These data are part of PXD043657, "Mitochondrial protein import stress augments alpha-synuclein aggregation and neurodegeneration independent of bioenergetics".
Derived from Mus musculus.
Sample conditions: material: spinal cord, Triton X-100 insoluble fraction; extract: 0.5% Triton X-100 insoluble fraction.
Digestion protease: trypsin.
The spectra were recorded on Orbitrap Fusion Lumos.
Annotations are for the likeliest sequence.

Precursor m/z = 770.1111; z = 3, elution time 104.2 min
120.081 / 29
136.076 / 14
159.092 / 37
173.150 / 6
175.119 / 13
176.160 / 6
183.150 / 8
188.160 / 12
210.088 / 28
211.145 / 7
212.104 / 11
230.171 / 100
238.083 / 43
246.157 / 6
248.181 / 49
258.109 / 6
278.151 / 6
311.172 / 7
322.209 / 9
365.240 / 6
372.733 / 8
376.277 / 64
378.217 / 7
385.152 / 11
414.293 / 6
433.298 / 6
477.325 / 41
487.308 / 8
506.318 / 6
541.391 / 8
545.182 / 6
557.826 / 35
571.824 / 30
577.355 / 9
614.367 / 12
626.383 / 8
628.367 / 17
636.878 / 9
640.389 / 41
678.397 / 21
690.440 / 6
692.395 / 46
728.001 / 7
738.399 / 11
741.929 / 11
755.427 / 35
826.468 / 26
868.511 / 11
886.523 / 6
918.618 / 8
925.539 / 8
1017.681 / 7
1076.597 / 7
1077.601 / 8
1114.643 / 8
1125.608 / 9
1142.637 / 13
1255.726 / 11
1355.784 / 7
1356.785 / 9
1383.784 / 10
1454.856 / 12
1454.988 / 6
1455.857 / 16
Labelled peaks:
376.277 → y1
477.325 → y2
640.389 → y3
826.468 → y4
925.539 → y5
487.308 → b3
322.209 → b4++
1142.637 → b8
571.824 → b8++
1255.726 → b9
628.367 → b9++
1383.784 → b10
692.395 → b10++
741.929 → b11++
626.383 → b4-NH3
755.427 → b5-NH3
378.217 → b5-NH3++
868.511 → b6-NH3
1125.608 → b8-NH3
1114.643 → a8
1355.784 → a10
258.109 → int QE
136.076 → immonium Y
159.092 → immonium W
230.171 → whole tag
1356.785 → a10 13C
First choice: (+229.16)-GSLREIQELQVWYTK(+229.16)
Certainty: confident
Lower-ranked matches: nothing close
Intensity explained: 56%
Neutral mass: 2307.311 Da
Order taken from the database: G1-L3, E5-E8